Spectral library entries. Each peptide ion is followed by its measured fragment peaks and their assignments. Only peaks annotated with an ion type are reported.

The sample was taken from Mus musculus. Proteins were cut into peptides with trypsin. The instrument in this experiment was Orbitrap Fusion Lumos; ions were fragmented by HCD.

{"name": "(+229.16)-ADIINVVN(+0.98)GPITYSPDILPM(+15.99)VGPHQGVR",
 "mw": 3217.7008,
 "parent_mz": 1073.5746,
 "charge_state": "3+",
 "peakList": [[136.075, 7, "Y immonium"], [155.081, 5, "int GP"], [175.119, 5, "y1"], [183.149, 19, "int PI-CO"], [185.092, 5, "int SP"], [211.144, 6, "int PI"], [213.087, 19, "int PD"], [230.170, 8, "cleaved tag"], [245.095, 9, "int PM(+15.99)"], [270.108, 5, "int N(+0.98)GP"], [294.181, 15, "int PIT-H2O"], [300.119, 9, "int SPD"], [301.207, 6, "b1"], [312.192, 7, "int PIT"], [326.171, 13, "int PDI"], [413.203, 5, "int SPDI"], [416.234, 39, "b2"], [459.266, 6, "y4"], [529.319, 41, "b3"], [547.283, 7, "y10++"], [547.784, 8, "y10++ iso1"], [642.403, 33, "b4"], [693.379, 10, "y6"], [728.451, 6, "a5"], [733.377, 5, "y7-NH3"], [750.401, 27, "y7"], [756.445, 100, "b5"], [827.519, 14, "a6"], [849.469, 15, "y8"], [855.514, 70, "b6"], [954.583, 35, "b7"], [1029.559, 77, "y10-CH4SO"], [1069.609, 51, "b8"], [1093.557, 22, "y10"], [1094.560, 24, "y10 iso1"], [1126.631, 52, "b9"], [1142.643, 16, "y11-CH4SO"], [1143.645, 17, "y11-CH4SO iso1"], [1206.642, 5, "y11"], [1255.727, 15, "y12-CH4SO"], [1256.730, 16, "y12-CH4SO iso1"], [1336.767, 5, "b11"], [1467.807, 38, "y14-CH4SO"], [1468.810, 53, "y14-CH4SO iso1"], [1531.805, 9, "y14"], [1532.807, 10, "y14 iso1"], [1554.840, 14, "y15-CH4SO"], [1555.842, 20, "y15-CH4SO iso1"], [1717.904, 7, "y16-CH4SO"], [1718.903, 8, "y16-CH4SO iso1"]]}
Confidence: 0.95

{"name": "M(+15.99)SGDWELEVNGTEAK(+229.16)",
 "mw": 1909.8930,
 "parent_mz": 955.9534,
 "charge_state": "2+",
 "peakList": [[159.092, 33, "W immonium"], [171.076, 5, "b2-CH4SO"], [207.080, 7, "a2"], [215.139, 4, "int EL-CO"], [230.170, 35, "cleaved tag"], [235.075, 21, "b2"], [242.077, 4, "int SGD-H2O"], [243.134, 6, "int EL"], [260.088, 6, "int SGD"], [274.119, 5, "int DW-CO"], [292.096, 6, "b3"], [302.114, 5, "int DW"], [316.129, 15, "int WE"], [343.125, 11, "b4-CH4SO"], [376.276, 52, "y1"], [389.113, 10, "b4-H2O"], [407.124, 36, "b4"], [429.214, 4, "int WEL"], [431.157, 4, "int DWE"], [447.313, 55, "y2"], [529.204, 8, "b5-CH4SO"], [558.346, 7, "y3-H2O"], [565.208, 12, "a5"], [576.356, 30, "y3"], [593.202, 8, "b5"], [658.247, 12, "b6-CH4SO"], [677.404, 20, "y4"], [704.235, 7, "b6-H2O"], [716.414, 6, "y5-H2O"], [722.246, 9, "b6"], [734.425, 64, "y5"], [771.330, 5, "b7-CH4SO"], [830.457, 9, "y6-H2O"], [831.442, 22, "y6-NH3"], [835.330, 4, "b7"], [848.468, 100, "y6"], [929.526, 6, "y7-H2O"], [930.509, 9, "y7-NH3"], [947.536, 70, "y7"], [1058.568, 18, "y8-H2O"], [1059.552, 8, "y8-NH3"], [1076.579, 62, "y8"], [1171.650, 6, "y9-H2O"], [1172.635, 6, "y9-NH3"], [1189.662, 56, "y9"], [1300.695, 7, "y10-H2O"], [1301.680, 4, "y10-NH3"], [1318.705, 22, "y10"], [1504.786, 5, "y11"]]}
Confidence: 0.99

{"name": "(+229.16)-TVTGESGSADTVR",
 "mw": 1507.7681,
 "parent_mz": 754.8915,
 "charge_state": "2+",
 "peakList": [[175.119, 52, "y1"], [230.170, 59, "cleaved tag"], [257.161, 10, "y2-NH3"], [303.222, 27, "a1"], [331.218, 64, "b1"], [375.235, 100, "y3"], [402.290, 15, "a2"], [430.286, 33, "b2"], [531.333, 24, "b3"], [717.397, 43, "b5"], [745.884, 23, "precursor-H2O++"], [792.384, 34, "y8"], [804.428, 20, "b6"], [861.450, 16, "b7"], [948.482, 25, "b8"], [978.450, 39, "y10"], [1001.514, 13, "b9-H2O"], [1019.521, 14, "b9"], [1079.494, 68, "y11"], [1116.529, 12, "b10-H2O"], [1134.546, 88, "b10"], [1178.562, 46, "y12"], [1217.585, 22, "b11-H2O"], [1235.591, 21, "b11"]]}
Confidence: 0.99

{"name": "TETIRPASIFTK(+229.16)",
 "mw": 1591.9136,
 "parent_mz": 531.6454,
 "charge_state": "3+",
 "peakList": [[120.081, 64, "F immonium"], [203.103, 40, "a2"], [230.170, 20, "cleaved tag"], [231.098, 19, "b2"], [256.130, 4, "int PAS"], [314.135, 3, "b3-H2O"], [332.146, 5, "b3"], [371.240, 9, "int TIR"], [376.276, 61, "y1"], [459.314, 3, "y2-H2O"], [477.324, 100, "y2"], [566.341, 6, "y8-NH3++"], [574.854, 5, "y8++"], [601.331, 14, "b5"], [606.382, 11, "y3-H2O"], [624.392, 68, "y3"], [631.396, 7, "y9++"], [672.914, 9, "y10-H2O++"], [681.919, 67, "y10++"], [737.436, 3, "y11-H2O++"], [737.476, 4, "y4"], [741.426, 5, "a7"], [746.441, 10, "y11++"], [769.420, 3, "b7"], [824.508, 5, "y5"], [828.457, 32, "a8"], [838.442, 37, "b8-H2O"], [856.452, 50, "b8"], [941.541, 64, "a9"], [951.525, 4, "b9-H2O"], [969.537, 22, "b9"], [974.588, 4, "y7-H2O"], [992.597, 18, "y7"], [1088.608, 5, "a10"], [1116.604, 3, "b10"]]}
Confidence: 0.99

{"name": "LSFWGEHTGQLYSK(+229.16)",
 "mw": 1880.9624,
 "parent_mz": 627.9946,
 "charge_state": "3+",
 "peakList": [[120.081, 74, "F immonium"], [136.076, 29, "Y immonium"], [159.092, 23, "W immonium"], [173.128, 17, "a2"], [201.123, 13, "b2"], [221.103, 5, "int HT-H2O"], [230.170, 35, "cleaved tag"], [239.114, 11, "int HT"], [267.109, 5, "int EH"], [306.120, 7, "int GEH-H2O"], [306.160, 10, "int FW-CO"], [324.130, 13, "int GEH"], [330.181, 6, "b3-H2O"], [334.152, 10, "int FW"], [376.276, 58, "y1"], [421.184, 7, "int SFW"], [424.194, 5, "int HTGQ"], [425.178, 6, "int GEHT"], [463.308, 100, "y2"], [499.226, 7, "b9-H2O++"], [510.209, 5, "int WGEH"], [572.820, 13, "y8-H2O++"], [581.825, 10, "y8++"], [608.361, 5, "y3-H2O"], [626.371, 85, "y3"], [665.851, 6, "y10-H2O++"], [674.857, 5, "y10++"], [739.455, 37, "y4"], [758.891, 5, "y11-H2O++"], [767.897, 6, "y11++"], [850.488, 6, "y5-NH3"], [867.514, 10, "y5"], [907.508, 8, "y6-NH3"], [924.535, 48, "y6"], [1008.558, 7, "y7-NH3"], [1025.583, 40, "y7"], [1143.522, 11, "b10"], [1162.642, 8, "y8"], [1348.704, 5, "y10"]]}
Confidence: 0.99